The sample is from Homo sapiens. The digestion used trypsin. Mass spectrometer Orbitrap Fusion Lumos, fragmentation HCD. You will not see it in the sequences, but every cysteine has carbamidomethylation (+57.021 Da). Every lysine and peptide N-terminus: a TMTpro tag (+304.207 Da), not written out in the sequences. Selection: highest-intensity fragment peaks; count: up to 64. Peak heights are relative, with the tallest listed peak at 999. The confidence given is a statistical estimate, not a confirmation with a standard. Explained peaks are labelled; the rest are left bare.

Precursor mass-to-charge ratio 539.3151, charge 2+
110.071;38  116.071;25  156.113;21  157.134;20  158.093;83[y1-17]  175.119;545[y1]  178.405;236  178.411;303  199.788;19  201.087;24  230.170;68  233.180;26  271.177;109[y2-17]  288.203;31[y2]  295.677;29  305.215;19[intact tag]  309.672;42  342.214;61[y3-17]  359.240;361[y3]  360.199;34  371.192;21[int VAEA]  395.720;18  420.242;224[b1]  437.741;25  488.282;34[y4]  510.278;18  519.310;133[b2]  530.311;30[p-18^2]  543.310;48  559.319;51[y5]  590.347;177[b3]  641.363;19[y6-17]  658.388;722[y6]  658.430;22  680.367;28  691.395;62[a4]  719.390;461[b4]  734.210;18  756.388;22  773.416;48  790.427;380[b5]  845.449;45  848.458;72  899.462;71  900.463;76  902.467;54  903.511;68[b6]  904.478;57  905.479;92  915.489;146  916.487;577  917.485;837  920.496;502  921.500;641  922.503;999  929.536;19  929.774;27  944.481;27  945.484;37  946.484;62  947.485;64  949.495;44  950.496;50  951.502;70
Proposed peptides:
- DVAEALR | 99%
PTMs: only the fixed ones; Elemental formula: C40[13C]7H81N11[15N]2O15; Precursor mass error: +0.5 ppm; Bond coverage: 6 of 6; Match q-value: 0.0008; Neutral mass: 1076.616 Da; Order not fixed by the main ion series: none